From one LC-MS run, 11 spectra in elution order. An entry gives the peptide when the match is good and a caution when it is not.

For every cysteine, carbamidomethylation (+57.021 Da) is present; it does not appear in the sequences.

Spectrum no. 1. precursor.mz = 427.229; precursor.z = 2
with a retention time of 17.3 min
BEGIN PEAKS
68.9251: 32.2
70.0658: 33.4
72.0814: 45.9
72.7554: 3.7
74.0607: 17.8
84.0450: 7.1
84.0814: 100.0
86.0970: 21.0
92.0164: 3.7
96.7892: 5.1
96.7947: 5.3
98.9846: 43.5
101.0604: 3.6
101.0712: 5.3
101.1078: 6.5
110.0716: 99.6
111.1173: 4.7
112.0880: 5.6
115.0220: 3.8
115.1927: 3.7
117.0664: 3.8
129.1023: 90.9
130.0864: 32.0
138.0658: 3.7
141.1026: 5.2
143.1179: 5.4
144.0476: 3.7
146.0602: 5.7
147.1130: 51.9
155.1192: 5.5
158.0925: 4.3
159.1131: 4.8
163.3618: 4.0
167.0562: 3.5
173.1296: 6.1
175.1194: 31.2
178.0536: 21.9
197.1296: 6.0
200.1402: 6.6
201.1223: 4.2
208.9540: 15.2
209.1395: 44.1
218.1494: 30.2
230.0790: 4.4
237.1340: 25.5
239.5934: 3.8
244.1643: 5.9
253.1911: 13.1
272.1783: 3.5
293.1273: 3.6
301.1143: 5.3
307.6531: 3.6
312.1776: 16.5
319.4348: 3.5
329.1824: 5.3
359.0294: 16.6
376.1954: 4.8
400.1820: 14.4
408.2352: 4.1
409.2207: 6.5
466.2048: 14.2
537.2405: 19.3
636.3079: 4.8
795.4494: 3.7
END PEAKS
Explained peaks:
V immonium 72.0814
K-NH3 immonium 84.0814
K immonium 101.1078
H immonium 110.0716
y(1)-H2O 129.1023
y(1)-NH3 130.0864
y(1) 147.1130
y(2)-H2O 200.1402
y(2)-NH3 201.1223
a(2) 209.1395
y(2) 218.1494
b(2) 237.1340
internal-NDA 301.1143
internal-VNDA 400.1820
b(4) 466.2048
b(5) 537.2405
b(6) 636.3079
Match: HVNDAVAK - confident

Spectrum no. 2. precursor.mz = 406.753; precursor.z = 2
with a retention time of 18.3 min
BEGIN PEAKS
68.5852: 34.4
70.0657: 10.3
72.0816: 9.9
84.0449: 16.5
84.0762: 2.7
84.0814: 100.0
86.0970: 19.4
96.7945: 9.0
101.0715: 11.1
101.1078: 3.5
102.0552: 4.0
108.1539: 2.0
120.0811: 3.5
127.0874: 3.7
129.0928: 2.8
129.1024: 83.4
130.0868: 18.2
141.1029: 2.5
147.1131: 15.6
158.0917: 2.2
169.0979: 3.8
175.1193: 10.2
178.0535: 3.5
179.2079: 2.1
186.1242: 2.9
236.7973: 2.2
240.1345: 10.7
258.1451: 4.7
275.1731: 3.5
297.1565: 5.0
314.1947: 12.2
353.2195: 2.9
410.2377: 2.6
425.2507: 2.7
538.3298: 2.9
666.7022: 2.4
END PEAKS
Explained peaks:
P immonium 70.0657
Q-NH3 immonium 84.0449
K-NH3 immonium 84.0814
L/I immonium 86.0970
Q immonium 101.0715
a(1) 101.1078
y(1)-H2O 129.1024
y(1)-NH3 130.0868
y(1) 147.1131
b(2)-NH3 169.0979
b(2) 186.1242
internal-PAA 240.1345
y(2)-NH3 258.1451
y(2) 275.1731
internal-GPAA 297.1565
y(6)^2 314.1947
internal-PAAI 353.2195
b(5) 425.2507
b(6) 538.3298
Match: KGPAAIQK - possible

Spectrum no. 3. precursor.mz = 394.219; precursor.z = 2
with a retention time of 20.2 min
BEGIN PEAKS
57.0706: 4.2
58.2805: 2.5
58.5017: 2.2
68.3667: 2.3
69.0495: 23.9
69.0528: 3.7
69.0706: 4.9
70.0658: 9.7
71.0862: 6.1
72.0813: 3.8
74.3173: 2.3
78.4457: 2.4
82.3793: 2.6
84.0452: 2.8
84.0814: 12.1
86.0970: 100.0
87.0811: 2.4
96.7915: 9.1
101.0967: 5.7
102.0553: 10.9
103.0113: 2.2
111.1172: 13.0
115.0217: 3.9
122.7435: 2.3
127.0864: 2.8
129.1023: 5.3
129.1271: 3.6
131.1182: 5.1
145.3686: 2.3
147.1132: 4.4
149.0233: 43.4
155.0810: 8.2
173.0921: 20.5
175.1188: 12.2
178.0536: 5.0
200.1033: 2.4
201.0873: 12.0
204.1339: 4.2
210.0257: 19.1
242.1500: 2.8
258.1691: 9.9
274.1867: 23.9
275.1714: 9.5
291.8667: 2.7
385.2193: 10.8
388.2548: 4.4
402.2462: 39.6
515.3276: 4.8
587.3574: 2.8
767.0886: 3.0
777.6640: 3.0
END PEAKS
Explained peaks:
E-H2O immonium 84.0452
K-NH3 immonium 84.0814
L/I immonium 86.0970
E immonium 102.0553
y(1)-H2O 129.1023
y(1) 147.1132
a(2) 173.0921
b(2) 201.0873
y(2) 204.1339
internal-IAG 242.1500
y(3) 275.1714
parent-H2O^2 385.2193
y(4) 388.2548
y(6) 587.3574
Match: AEAQIAGK - likely

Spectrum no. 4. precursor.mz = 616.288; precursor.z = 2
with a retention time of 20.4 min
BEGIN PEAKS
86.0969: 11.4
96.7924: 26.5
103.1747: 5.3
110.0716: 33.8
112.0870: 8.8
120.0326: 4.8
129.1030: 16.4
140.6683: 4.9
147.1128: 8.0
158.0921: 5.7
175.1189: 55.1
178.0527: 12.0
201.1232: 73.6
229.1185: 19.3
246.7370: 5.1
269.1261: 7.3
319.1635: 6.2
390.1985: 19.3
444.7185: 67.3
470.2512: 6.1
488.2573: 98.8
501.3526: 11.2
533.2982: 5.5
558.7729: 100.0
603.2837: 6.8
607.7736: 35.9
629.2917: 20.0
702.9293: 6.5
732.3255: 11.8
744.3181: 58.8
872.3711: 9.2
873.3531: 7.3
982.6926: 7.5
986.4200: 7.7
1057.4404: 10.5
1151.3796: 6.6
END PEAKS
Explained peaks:
L/I immonium 86.0969
R-NH3 immonium 112.0870
y(1)-NH3 158.0921
y(1) 175.1189
a(2) 201.1232
b(2) 229.1185
y(7)^2 444.7185
y(4) 488.2573
y(9)^2 558.7729
y(5) 603.2837
parent-NH3^2 607.7736
b(5) 629.2917
y(6) 732.3255
b(6) 744.3181
b(7) 872.3711
y(8)-NH3 986.4200
Match: DLDREDQGQR - confident

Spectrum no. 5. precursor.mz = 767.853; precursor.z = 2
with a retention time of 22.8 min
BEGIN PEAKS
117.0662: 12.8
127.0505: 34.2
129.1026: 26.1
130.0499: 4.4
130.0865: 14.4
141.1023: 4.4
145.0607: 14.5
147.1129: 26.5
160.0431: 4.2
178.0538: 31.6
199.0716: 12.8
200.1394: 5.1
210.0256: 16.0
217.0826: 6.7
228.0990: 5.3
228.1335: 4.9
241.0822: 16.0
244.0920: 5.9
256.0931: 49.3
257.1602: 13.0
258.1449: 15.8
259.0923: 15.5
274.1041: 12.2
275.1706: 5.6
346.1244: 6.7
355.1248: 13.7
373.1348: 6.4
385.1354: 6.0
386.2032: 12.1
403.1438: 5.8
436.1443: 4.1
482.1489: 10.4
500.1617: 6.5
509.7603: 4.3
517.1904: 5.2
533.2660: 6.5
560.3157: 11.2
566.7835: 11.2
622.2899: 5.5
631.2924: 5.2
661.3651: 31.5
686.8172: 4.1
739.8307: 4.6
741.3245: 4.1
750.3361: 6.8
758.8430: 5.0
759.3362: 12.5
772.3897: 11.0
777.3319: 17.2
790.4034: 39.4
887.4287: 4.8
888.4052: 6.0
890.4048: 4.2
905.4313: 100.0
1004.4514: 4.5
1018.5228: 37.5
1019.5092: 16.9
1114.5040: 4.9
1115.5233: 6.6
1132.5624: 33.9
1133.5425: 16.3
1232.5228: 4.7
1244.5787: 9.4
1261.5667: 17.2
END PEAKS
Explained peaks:
a(2) 117.0662
b(2)-H2O 127.0505
y(1)-H2O 129.1026
y(1)-NH3 130.0865
b(2) 145.0607
y(1) 147.1129
internal-SE-H2O 199.0716
internal-NL-CO 200.1394
internal-SE 217.0826
internal-NL 228.1335
internal-EE-H2O 241.0822
internal-EN 244.0920
b(3)-H2O 256.0931
y(2)-H2O 257.1602
y(2)-NH3 258.1449
internal-EE 259.0923
b(3) 274.1041
y(2) 275.1706
internal-SEE 346.1244
internal-EEN-H2O 355.1248
internal-EEN 373.1348
b(4)-H2O 385.1354
y(3)-H2O 386.2032
b(4) 403.1438
b(5)-NH3 500.1617
y(8)^2 509.7603
b(5) 517.1904
y(4) 560.3157
y(9)^2 566.7835
y(10)-H2O^2 622.2899
y(5) 661.3651
y(11)-H2O^2 686.8172
parent-H2O^2 758.8430
parent-NH3^2 759.3362
y(6)-H2O 772.3897
y(6) 790.4034
y(7)-H2O 887.4287
y(7)-NH3 888.4052
y(7) 905.4313
y(8) 1018.5228
y(9)-NH3 1115.5233
y(9) 1132.5624
y(10)-NH3 1244.5787
Match: GSEENLDETREQK - confident

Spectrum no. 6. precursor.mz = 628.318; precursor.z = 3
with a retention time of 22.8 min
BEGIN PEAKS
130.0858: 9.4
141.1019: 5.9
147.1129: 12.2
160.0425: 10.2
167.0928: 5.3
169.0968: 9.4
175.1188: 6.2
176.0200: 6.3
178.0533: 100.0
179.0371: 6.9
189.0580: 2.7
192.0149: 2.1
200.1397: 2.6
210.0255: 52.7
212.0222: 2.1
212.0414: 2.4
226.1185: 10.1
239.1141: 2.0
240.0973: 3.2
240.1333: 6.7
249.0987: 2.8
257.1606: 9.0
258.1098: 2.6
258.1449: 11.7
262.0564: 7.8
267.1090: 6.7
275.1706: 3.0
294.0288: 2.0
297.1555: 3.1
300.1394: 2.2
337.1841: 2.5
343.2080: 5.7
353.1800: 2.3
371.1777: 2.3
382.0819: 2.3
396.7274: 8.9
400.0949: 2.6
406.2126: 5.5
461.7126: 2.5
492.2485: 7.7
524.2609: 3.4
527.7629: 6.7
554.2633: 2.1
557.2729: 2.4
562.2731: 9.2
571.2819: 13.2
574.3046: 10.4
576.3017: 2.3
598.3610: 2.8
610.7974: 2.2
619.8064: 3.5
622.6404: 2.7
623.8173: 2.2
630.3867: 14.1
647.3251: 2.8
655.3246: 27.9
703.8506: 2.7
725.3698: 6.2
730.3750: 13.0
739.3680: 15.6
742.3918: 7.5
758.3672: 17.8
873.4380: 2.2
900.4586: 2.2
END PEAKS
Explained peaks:
y(1)-NH3 130.0858
internal-PA-CO 141.1019
y(1) 147.1129
internal-PA 169.0968
internal-PQ 226.1185
a(2) 239.1141
internal-APA 240.1333
b(2)-H2O 249.0987
y(2)-H2O 257.1606
y(2)-NH3 258.1449
b(2) 267.1090
y(2) 275.1706
internal-PQA 297.1555
internal-PAM 300.1394
internal-SPAP 353.1800
b(6)-NH3^2 371.1777
y(3) 406.2126
b(8)^2 492.2485
b(4) 524.2609
b(9)^2 527.7629
y(5)-NH3 557.2729
b(10)-H2O^2 562.2731
b(10)^2 571.2819
y(5) 574.3046
b(11)-H2O^2 610.7974
b(11)^2 619.8064
parent-NH3^3 622.6404
b(12)^2 655.3246
b(13)^2 703.8506
y(7)-NH3 725.3698
a(6) 730.3750
b(14)^2 739.3680
y(7) 742.3918
b(6) 758.3672
y(16)^2 873.4380
y(9) 900.4586
Match: HETRPHPQASPAPAMQK - confident

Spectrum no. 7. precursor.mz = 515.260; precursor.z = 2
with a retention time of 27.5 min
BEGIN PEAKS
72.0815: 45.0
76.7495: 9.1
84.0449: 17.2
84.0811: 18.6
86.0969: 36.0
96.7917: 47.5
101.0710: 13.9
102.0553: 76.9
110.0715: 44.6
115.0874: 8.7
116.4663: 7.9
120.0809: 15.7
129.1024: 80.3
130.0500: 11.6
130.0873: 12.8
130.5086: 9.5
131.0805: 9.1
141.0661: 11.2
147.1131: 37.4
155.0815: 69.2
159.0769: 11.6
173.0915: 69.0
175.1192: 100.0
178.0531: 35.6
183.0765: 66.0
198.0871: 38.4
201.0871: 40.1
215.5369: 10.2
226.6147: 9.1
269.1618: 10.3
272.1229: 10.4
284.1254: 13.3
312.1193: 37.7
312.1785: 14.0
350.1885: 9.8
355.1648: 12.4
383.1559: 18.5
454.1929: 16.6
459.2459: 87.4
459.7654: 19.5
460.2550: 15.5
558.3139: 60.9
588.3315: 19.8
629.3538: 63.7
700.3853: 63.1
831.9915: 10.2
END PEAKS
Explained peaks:
V immonium 72.0815
E-H2O immonium 84.0449
a(1) 102.0553
H immonium 110.0715
F immonium 120.0809
a(2) 173.0915
y(1) 175.1192
b(2)-H2O 183.0765
b(2) 201.0871
internal-AEA 272.1229
b(3)-H2O 312.1193
y(2) 312.1785
b(4)-H2O 383.1559
b(5)-H2O 454.1929
y(3) 459.2459
y(4) 558.3139
y(5) 629.3538
y(6) 700.3853
Match: EAEAAVFHR - confident

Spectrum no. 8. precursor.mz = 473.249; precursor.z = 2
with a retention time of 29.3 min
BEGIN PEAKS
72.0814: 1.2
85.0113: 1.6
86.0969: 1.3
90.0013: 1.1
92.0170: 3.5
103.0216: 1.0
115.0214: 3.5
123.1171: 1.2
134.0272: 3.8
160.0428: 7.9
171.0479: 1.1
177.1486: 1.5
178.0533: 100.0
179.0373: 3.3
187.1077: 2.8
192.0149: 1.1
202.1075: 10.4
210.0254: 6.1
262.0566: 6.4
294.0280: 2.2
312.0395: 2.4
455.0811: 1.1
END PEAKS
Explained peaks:
V immonium 72.0814
L/I immonium 86.0969
a(2) 187.1077
Match: DVVEINEK - possible

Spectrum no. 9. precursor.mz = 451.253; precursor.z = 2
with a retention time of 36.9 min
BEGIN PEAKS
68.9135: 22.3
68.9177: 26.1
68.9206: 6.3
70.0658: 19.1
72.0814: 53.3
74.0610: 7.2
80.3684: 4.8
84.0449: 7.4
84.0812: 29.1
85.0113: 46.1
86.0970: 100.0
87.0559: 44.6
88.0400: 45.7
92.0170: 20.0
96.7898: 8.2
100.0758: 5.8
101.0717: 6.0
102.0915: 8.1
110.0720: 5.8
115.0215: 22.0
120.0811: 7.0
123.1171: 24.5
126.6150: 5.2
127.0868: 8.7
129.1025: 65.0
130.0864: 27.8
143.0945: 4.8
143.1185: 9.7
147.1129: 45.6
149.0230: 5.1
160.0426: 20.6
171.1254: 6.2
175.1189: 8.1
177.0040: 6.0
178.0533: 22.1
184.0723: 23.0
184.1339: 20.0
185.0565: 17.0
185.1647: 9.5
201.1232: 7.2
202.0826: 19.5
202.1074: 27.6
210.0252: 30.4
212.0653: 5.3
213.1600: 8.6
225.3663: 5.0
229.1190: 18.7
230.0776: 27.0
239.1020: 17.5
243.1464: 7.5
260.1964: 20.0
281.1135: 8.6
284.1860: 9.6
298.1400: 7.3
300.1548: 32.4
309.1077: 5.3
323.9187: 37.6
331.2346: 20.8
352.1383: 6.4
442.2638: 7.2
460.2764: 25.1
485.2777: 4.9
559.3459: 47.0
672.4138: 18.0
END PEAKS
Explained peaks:
V immonium 72.0814
E-H2O immonium 84.0449
K-NH3 immonium 84.0812
L/I immonium 86.0970
a(1) 87.0559
D immonium 88.0400
y(1)-H2O 129.1025
y(1)-NH3 130.0864
y(1) 147.1129
a(2) 202.0826
b(2)-H2O 212.0653
b(2) 230.0776
y(2) 260.1964
internal-VEA 300.1548
y(3) 331.2346
y(4)-H2O 442.2638
y(4) 460.2764
y(5) 559.3459
Match: NDLVEALK - probable

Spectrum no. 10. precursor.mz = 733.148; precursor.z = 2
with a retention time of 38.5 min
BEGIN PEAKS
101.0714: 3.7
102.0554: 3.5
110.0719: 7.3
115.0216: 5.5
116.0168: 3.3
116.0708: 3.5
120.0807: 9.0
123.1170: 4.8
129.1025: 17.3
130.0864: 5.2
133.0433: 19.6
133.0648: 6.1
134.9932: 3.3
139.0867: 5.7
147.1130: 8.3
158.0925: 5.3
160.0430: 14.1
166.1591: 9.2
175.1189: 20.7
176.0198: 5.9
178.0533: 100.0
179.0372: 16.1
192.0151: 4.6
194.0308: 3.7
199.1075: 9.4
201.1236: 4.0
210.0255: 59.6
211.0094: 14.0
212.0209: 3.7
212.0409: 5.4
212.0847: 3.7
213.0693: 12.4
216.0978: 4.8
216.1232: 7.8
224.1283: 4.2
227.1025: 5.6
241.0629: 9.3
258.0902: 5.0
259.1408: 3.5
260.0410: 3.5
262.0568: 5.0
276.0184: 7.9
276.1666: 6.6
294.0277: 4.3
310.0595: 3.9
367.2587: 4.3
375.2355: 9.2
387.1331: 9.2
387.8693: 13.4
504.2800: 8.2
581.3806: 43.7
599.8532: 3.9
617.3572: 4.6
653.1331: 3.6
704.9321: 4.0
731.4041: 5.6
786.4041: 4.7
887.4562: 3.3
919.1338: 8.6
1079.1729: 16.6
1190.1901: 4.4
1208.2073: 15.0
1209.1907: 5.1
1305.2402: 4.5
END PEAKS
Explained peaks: none
Match: unidentified

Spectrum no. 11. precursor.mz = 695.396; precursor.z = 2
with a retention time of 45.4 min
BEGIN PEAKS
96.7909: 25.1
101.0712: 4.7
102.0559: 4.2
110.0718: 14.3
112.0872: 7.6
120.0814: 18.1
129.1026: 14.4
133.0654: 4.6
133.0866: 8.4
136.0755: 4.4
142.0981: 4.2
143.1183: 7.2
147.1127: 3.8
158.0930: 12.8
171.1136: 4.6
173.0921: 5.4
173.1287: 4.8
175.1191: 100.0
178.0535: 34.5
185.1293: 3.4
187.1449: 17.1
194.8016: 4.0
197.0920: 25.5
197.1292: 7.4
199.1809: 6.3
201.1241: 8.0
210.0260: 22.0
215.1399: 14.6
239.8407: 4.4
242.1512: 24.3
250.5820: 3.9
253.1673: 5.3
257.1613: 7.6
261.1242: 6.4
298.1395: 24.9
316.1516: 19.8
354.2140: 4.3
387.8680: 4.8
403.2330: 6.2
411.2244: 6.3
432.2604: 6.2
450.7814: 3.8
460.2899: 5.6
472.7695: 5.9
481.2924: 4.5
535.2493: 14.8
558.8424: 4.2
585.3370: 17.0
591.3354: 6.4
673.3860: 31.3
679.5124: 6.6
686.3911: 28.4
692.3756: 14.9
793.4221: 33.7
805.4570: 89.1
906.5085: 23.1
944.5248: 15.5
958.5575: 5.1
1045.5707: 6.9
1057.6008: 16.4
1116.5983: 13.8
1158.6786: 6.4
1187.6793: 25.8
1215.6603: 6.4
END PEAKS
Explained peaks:
R-NH3 immonium 112.0872
Y immonium 136.0755
internal-AV-CO 143.1183
y(1)-NH3 158.0930
internal-AV 171.1136
internal-AT 173.0921
internal-LS-CO 173.1287
y(1) 175.1191
internal-TL-CO 187.1449
b(2)-H2O 197.0920
internal-TL-H2O 197.1292
internal-LS 201.1241
internal-TL 215.1399
y(2)-NH3 257.1613
internal-PY 261.1242
b(3)-H2O 298.1395
b(3) 316.1516
y(7)^2 403.2330
b(4)-H2O 411.2244
y(4) 432.2604
y(8)-NH3^2 472.7695
b(5) 585.3370
parent-H2O^2 686.3911
y(7) 805.4570
y(8)-NH3 944.5248
b(9) 1045.5707
b(10) 1116.5983
Match: (+42.01)-TATLRPYLSAVR - probable

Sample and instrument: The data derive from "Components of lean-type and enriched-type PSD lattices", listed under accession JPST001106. Experimental condition: organism: Rattus norvegicus. Enzyme: trypsin. Spectra were acquired by HCD fragmentation; the instrument was Q Exactive.